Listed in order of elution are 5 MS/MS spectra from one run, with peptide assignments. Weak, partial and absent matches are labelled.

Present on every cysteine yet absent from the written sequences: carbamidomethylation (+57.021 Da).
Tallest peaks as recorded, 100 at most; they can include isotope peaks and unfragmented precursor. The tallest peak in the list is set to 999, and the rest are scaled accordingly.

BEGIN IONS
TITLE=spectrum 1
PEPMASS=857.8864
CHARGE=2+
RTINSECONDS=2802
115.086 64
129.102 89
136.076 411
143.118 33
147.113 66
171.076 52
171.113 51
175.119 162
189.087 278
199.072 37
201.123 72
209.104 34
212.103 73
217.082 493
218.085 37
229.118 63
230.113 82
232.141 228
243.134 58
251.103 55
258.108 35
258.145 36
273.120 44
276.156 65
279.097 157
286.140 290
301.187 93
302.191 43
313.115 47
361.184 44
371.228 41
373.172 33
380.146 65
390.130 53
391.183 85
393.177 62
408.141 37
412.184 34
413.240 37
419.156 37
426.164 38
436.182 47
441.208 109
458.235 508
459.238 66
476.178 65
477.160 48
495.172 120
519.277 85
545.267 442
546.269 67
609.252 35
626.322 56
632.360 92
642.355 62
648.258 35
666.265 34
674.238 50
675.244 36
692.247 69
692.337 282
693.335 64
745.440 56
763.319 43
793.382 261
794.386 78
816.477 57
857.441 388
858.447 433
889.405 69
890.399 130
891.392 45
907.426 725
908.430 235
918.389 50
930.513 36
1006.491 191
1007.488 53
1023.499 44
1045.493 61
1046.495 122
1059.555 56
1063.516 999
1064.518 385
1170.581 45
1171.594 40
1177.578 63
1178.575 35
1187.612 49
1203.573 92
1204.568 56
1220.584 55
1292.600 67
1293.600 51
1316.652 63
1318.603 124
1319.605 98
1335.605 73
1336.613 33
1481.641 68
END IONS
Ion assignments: 136.08 (immonium Y), 175.12 (y_1), 189.09 (a_2), 199.07 (b_2-H2O), 217.08 (b_2), 218.09 (b_2 isotope), 232.14 (y_2), 251.10 (internal YD-CO), 273.12 (internal DR[+0.9840]), 279.10 (internal YD), 361.18 (y_3), 380.15 (b_3), 390.13 (internal EYD-H2O), 408.14 (internal EYD), 436.18 (internal YDR[+0.9840]), 441.21 (y_4-NH3), 458.24 (y_4), 459.24 (y_4 isotope), 477.16 (b_4-H2O), 495.17 (b_4), 545.27 (y_5), 546.27 (y_5 isotope), 692.25 (b_6-NH3), 692.34 (y_6), 693.34 (y_6 isotope), 793.38 (y_7), 794.39 (y_7 isotope), 890.40 (y_8-NH3), 907.43 (y_8), 908.43 (y_8 isotope), 1006.49 (y_9), 1007.49 (y_9 isotope), 1046.50 (y_10-NH3), 1063.52 (y_10), 1064.52 (y_10 isotope), 1203.57 (y_11-NH3), 1204.57 (y_11-NH3 isotope), 1318.60 (y_12-NH3), 1319.61 (y_12-NH3 isotope)
Proposed sequence: SEYDR[+0.9840]GVNTFSPEGR
Chance of being right: 99%
Next best: nothing close

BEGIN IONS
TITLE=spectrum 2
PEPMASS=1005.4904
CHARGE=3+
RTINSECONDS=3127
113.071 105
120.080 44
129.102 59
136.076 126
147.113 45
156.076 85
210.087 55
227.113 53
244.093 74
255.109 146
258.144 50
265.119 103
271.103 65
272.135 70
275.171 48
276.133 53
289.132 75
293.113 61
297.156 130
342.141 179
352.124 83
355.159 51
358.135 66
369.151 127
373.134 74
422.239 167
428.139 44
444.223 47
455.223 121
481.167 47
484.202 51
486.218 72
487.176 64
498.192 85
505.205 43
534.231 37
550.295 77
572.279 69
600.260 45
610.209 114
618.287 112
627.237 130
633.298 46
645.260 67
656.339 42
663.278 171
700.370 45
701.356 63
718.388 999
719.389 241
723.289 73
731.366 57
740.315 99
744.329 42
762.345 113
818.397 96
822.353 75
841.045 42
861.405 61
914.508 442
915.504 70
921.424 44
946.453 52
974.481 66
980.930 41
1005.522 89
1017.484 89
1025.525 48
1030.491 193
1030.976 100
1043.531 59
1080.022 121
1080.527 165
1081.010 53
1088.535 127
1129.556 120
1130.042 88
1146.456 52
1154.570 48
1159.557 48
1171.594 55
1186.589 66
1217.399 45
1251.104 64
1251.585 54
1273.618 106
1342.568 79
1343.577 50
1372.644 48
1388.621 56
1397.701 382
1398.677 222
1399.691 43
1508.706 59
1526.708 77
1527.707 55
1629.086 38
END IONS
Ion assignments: 120.08 (immonium F), 129.10 (y_1-H2O), 147.11 (y_1), 244.09 (internal NE), 255.11 (b_2-NH3), 258.14 (y_2-NH3), 272.14 (b_2), 275.17 (y_2), 276.13 (internal QF), 289.13 (internal CK), 297.16 (internal PAQ), 355.16 (internal PEQ), 358.14 (internal NNE), 369.15 (b_3-NH3), 373.13 (internal NEE), 422.24 (y_3), 444.22 (internal PAQF), 484.20 (internal EPEQ), 486.22 (internal NEEL), 487.18 (internal NNEE), 498.19 (b_4-NH3), 505.21 (internal SCKE), 550.30 (y_4), 572.28 (internal PAQFQ), 627.24 (b_5-NH3), 701.36 (y_6-NH3), 718.39 (y_6), 719.39 (y_6 isotope), 740.32 (b_6-NH3), 914.51 (y_8), 915.50 (y_8 isotope), 1030.49 (y_18^2), 1080.02 (y_19^2), 1080.53 (y_19^2 isotope), 1129.56 (y_20^2), 1397.70 (y_12)
Proposed sequence: R[+0.9840]NNEELVVSASCKEPEQEPVPAQFQK
Chance of being right: 80%
Next best: RN[+0.9840]NEELVVSASCKEPEQEPVPAQFQK (confidence 10%)
These differ only in where the modification sits.

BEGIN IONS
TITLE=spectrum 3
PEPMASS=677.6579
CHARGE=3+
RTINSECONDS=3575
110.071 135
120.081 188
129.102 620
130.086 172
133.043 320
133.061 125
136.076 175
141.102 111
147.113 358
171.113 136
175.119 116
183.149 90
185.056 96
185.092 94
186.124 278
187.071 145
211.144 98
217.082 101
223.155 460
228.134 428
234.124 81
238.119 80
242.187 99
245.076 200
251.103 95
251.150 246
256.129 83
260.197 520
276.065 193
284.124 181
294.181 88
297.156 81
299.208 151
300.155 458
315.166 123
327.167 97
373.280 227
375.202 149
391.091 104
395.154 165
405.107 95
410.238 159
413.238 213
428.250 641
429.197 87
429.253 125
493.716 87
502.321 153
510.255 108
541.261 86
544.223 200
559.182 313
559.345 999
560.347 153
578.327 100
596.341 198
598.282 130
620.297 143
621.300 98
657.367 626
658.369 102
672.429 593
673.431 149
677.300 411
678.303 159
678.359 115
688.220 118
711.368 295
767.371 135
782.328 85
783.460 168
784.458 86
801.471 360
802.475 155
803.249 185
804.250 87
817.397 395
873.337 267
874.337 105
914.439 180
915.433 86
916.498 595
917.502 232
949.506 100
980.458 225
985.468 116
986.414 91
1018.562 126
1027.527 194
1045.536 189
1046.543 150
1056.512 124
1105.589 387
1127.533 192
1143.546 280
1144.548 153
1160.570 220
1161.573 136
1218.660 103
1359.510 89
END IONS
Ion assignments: 129.10 (y_1-H2O), 130.09 (y_1-NH3), 133.04 (immonium C(cam)), 141.10 (b_3-H2O^2), 147.11 (y_1), 171.11 (b_2), 242.19 (y_2-H2O), 260.20 (y_2), 284.12 (internal PAD), 297.16 (internal GKE-H2O), 299.21 (b_3), 300.16 (internal ELG), 315.17 (internal GKE), 373.28 (y_3), 391.09 (internal DCD), 405.11 (internal CDE), 410.24 (b_4-H2O), 413.24 (internal LGEI), 428.25 (b_4), 429.20 (internal ELGE), 429.25 (b_4 isotope), 493.72 (b_9^2), 502.32 (y_4), 559.18 (internal PADCD), 559.35 (y_5), 560.35 (y_5 isotope), 578.33 (b_6-H2O), 596.34 (b_6), 672.43 (y_6), 673.43 (y_6 isotope), 688.22 (internal PADCDE), 711.37 (b_7), 783.46 (y_7-H2O), 784.46 (y_7-H2O isotope), 801.47 (y_7), 802.48 (y_7 isotope), 916.50 (y_8), 917.50 (y_8 isotope), 1027.53 (y_9-H2O), 1045.54 (y_9), 1046.54 (y_9 isotope), 1143.55 (y_10-NH3), 1144.55 (y_10-NH3 isotope), 1160.57 (y_10), 1161.57 (y_10 isotope)
Proposed sequence: LGKEPADCDEDELGEILK
Chance of being right: 99%
Next best: nothing close

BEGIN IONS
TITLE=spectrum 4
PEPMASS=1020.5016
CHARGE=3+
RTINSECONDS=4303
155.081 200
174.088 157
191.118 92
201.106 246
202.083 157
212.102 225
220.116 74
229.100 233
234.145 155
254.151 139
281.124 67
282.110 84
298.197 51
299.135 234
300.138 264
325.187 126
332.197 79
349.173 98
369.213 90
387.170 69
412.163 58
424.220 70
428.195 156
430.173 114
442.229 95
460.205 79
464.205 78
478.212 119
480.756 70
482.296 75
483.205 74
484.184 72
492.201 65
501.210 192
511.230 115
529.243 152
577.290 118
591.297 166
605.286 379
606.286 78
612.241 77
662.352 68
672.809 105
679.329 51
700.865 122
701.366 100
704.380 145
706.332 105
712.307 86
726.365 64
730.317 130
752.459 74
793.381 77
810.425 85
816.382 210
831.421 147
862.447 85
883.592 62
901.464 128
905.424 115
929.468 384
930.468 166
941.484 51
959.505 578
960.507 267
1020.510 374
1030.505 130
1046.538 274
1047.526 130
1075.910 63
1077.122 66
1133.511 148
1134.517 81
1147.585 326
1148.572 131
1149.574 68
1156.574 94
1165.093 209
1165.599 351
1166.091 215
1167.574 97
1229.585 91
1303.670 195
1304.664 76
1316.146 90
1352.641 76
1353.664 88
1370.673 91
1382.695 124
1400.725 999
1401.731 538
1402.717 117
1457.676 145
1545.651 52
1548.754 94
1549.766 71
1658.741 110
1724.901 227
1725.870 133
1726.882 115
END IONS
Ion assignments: 155.08 (internal PG), 174.09 (a_2), 201.11 (internal PM-CO), 202.08 (b_2), 229.10 (internal PM), 234.15 (y_2), 254.15 (internal PGV), 281.12 (b_3-H2O), 282.11 (b_3-NH3), 299.14 (b_3), 300.14 (internal PMA), 349.17 (y_3), 369.21 (internal PGTL), 387.17 (internal SPMA), 412.16 (b_4-H2O), 424.22 (internal QTPP), 428.20 (internal PMAQ), 430.17 (b_4), 442.23 (internal PGVTS), 460.21 (y_4-H2O), 478.21 (y_4), 482.30 (internal PGTLI), 483.21 (b_5-H2O), 484.18 (b_5-NH3), 492.20 (internal PPCH), 501.21 (b_5), 529.24 (internal PMAQT), 591.30 (y_5), 605.29 (internal PPCHL), 606.29 (internal PPCHL isotope), 612.24 (b_6-NH3), 700.87 (y_14^2), 701.37 (y_14^2 isotope), 704.38 (y_6), 712.31 (b_7-H2O), 730.32 (b_7), 862.45 (y_8), 941.48 (y_9-H2O), 959.51 (y_9), 960.51 (y_9 isotope), 1046.54 (y_10), 1147.59 (y_11), 1156.57 (y_22-H2O^2), 1165.60 (y_22^2), 1303.67 (y_13), 1304.66 (y_13 isotope), 1382.70 (y_14-H2O), 1400.73 (y_14), 1401.73 (y_14 isotope), 1725.87 (y_17), 1726.88 (y_17 isotope)
Proposed sequence: NSPMAQTPPCHLPN[+0.9840]IPGVTSPGTLIEDSK
Chance of being right: 70%
Next best: NSPMAQTPPCHLPNIPGVTSPGTLIEDSK at M+1 (confidence 25%)

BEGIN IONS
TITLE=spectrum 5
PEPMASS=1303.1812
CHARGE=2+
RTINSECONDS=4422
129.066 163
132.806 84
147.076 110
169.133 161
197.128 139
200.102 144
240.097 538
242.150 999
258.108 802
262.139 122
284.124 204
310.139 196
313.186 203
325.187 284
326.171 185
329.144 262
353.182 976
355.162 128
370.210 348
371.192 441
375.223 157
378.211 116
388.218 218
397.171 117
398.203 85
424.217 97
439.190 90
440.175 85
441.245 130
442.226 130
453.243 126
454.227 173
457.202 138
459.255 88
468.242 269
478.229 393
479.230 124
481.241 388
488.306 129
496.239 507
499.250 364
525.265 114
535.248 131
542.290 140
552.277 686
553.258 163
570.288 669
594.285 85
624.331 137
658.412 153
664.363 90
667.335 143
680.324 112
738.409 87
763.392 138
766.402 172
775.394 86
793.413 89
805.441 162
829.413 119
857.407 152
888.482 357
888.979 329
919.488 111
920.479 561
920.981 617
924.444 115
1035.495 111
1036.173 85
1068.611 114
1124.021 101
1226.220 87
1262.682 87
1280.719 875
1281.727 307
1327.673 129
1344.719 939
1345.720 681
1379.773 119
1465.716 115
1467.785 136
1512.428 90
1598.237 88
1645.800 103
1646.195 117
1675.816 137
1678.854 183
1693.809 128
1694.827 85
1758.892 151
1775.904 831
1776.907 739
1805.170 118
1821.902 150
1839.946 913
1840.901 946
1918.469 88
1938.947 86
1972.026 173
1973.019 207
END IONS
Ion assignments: 240.10 (b_2-H2O), 258.11 (b_2), 262.14 (y_2), 310.14 (internal PPD), 313.19 (internal LQA), 353.18 (b_3-H2O), 370.21 (internal QLQ), 371.19 (b_3), 375.22 (y_3), 397.17 (internal PPDS), 441.25 (internal QLQA), 481.24 (b_4-H2O), 488.31 (y_4), 496.24 (internal PPDSV), 499.25 (b_4), 542.29 (a_5), 552.28 (b_5-H2O), 553.26 (b_5-NH3), 570.29 (b_5), 658.41 (y_6), 667.34 (b_6), 738.41 (a_7), 766.40 (b_7), 805.44 (y_7), 888.48 (y_17-CH4SO^2), 888.98 (y_17-CH4SO^2 isotope), 919.49 (y_8), 920.48 (y_17^2), 920.98 (y_17^2 isotope), 1280.72 (y_12-CH4SO), 1281.73 (y_12-CH4SO isotope), 1344.72 (y_12), 1345.72 (y_12 isotope), 1839.95 (y_17)
Proposed sequence: EQLQAPVPPDSVPSLQNM[+15.9949]GLLLDK
Chance of being right: 99%
Next best: nothing close

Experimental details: The sample analysed here came from Homo sapiens. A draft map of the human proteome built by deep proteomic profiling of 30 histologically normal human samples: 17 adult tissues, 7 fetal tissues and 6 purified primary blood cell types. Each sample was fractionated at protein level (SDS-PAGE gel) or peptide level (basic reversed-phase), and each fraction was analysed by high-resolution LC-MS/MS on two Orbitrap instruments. The digestion used trypsin. Precursors were fragmented using HCD.